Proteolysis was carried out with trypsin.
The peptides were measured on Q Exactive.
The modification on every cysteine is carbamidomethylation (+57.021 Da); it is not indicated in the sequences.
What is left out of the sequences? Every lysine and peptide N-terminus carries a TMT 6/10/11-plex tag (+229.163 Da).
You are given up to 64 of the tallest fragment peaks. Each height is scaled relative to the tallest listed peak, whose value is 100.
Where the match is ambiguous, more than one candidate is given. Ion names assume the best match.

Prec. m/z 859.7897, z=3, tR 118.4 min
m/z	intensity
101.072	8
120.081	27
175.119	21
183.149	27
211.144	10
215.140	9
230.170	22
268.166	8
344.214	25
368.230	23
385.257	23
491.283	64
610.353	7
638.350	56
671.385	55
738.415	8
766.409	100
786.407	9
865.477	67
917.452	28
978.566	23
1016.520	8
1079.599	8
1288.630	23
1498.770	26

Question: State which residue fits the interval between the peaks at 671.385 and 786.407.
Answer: The step is 115.022; aspartate (D) has residue mass 115.027 and matches it.

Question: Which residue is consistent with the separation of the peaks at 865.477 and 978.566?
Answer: Measured gap 113.089 versus residue mass 113.084: a match to leucine or isoleucine (L/I).

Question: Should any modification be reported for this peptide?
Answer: Nope.

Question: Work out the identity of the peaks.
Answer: 175.119: y1 | 385.257: y3 | 671.385: y6 | 786.407: y7 | 917.452: y8 | 1016.520: y9 | 1288.630: y12 | 1498.770: y14 | 344.214: b1 | 491.283: b2 | 638.350: b3 | 766.409: b4 | 865.477: b5 | 978.566: b6 | 368.230: y3-NH3 | 610.353: a3 | 738.415: a4 | 183.149: PL-CO internal | 211.144: PL internal | 215.140: IT internal | 268.166: PLG internal | 101.072: imm. Q | 120.081: imm. F | 230.170: tag ion

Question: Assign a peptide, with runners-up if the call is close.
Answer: NFFQVITPLGSQVMDATNPIR
Posterior probability: 99%

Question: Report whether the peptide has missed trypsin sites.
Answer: The peptide contains none.